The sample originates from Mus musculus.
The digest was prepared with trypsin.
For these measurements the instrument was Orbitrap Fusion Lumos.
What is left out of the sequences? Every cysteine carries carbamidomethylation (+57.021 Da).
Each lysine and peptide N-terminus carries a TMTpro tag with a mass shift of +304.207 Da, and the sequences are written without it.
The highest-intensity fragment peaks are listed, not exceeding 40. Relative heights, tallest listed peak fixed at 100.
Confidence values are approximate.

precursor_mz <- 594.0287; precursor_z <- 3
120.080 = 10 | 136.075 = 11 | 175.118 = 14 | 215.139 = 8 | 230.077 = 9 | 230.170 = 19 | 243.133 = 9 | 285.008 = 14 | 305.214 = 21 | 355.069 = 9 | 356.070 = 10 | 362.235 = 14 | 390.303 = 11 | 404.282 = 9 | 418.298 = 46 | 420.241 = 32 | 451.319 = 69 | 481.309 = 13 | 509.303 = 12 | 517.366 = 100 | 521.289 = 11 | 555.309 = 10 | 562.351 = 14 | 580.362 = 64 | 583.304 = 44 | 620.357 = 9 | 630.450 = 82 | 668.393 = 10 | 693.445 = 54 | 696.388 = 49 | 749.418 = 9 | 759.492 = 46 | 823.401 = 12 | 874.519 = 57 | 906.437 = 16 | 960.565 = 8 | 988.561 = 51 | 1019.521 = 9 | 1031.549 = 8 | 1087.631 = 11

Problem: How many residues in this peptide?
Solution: Length: 10 residues.

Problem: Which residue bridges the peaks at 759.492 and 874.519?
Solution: Delta = 115.027; match: aspartate (D) (residue mass 115.027).

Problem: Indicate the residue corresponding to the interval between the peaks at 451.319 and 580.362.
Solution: A residue mass of 129.043, that of glutamate (E), matches the observed gap of 129.043.

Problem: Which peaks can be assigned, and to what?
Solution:
| m/z | ion |
|---|---|
| 517.366 | b2 |
| 630.450 | b3 |
| 451.319 | y1 |
| 580.362 | y2 |
| 874.519 | b5 |
| 693.445 | y3 |
| 988.561 | b6 |
| 759.492 | b4 |
| 418.298 | b1 |
| 305.214 | cleaved tag |
| 562.351 | y2-H2O |
| 1087.631 | b7 |
| 390.303 | a1 |
| 243.133 | int. LE |
| 230.077 | int. DN |
| 960.565 | a6 |
| 215.139 | int. LE-CO |

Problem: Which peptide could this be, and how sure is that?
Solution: LVLEDNVLEK, probability 0.99